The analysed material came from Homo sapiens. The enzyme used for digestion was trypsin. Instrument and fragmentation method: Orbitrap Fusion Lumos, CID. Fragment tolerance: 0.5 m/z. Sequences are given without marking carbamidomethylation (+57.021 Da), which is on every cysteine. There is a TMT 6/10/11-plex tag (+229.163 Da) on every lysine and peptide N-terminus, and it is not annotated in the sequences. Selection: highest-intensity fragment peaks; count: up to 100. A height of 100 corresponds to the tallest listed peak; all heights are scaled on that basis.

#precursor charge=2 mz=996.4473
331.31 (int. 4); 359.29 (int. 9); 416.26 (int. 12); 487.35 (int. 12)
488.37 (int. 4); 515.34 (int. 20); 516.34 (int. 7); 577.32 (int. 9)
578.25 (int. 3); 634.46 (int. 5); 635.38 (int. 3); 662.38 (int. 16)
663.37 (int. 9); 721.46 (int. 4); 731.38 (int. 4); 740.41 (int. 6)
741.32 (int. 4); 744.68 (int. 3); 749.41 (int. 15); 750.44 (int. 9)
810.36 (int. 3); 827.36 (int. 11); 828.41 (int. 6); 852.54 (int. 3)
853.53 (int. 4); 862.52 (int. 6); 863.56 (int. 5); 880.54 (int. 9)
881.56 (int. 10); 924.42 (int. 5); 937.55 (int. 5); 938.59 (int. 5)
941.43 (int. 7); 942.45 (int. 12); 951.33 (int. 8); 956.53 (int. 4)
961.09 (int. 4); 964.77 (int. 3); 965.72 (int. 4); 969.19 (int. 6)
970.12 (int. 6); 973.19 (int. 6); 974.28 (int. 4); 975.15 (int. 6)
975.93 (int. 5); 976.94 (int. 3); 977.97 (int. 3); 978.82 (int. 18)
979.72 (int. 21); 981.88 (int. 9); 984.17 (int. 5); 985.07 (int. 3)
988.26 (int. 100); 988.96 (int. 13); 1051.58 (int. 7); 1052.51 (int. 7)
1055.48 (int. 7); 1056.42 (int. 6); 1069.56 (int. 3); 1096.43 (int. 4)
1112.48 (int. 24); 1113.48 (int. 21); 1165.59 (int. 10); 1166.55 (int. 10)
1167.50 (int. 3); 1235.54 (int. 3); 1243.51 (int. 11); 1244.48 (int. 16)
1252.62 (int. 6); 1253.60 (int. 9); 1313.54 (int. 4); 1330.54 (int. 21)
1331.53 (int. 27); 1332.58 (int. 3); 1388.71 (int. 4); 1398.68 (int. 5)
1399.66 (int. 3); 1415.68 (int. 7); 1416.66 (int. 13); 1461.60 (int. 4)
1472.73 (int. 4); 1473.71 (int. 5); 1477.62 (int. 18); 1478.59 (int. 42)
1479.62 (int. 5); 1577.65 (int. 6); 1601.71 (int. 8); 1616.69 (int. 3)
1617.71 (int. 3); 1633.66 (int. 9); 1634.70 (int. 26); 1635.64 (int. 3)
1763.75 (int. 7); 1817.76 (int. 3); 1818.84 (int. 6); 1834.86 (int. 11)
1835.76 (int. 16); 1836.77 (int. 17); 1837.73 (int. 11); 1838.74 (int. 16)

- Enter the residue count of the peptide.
  Its length is 16 residues.

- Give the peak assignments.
  331.31: a1; 359.29: b1; 416.26: b2; 487.35: a3; 515.34: b3; 516.34: b3 isotope; 577.32: y5; 578.25: y5 isotope; 634.46: a4; 662.38: b4; 721.46: a5; 731.38: b5-H2O; 740.41: y6; 741.32: y6 isotope; 749.41: b5; 750.44: b5 isotope; 810.36: y7-NH3; 827.36: y7; 828.41: y7 isotope; 852.54: a6; 862.52: b6-H2O; 880.54: b6; 924.42: y8-NH3; 937.55: b7; 941.43: y8; 1051.58: b8; 1055.48: y9; 1056.42: y9 isotope; 1112.48: y10; 1113.48: y10 isotope; 1165.59: b9; 1235.54: b10-NH3; 1243.51: y11; 1252.62: b10; 1313.54: y12-NH3; 1330.54: y12; 1398.68: b11-NH3; 1399.66: b11-NH3 isotope; 1415.68: b11; 1472.73: b12; 1477.62: y13; 1616.69: y15-NH3; 1617.71: y15-NH3 isotope; 1633.66: y15; 1817.76: b15

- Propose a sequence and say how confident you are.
  EGVFSMGNNSYGQCGR (prob. 99%)

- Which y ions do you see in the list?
  y5, y6, y7, y8, y9, y10, y11, y12, y13 and y15.

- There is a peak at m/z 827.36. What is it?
  You are looking at y7 at m/z 827.36, which corresponds to the last 7 residues (SYGQCGR), charge 1+.

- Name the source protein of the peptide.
  RCC1-like G exchanging factor-like protein (RCC1L, Q96I51), residues 193 to 208.

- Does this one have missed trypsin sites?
  No missed sites.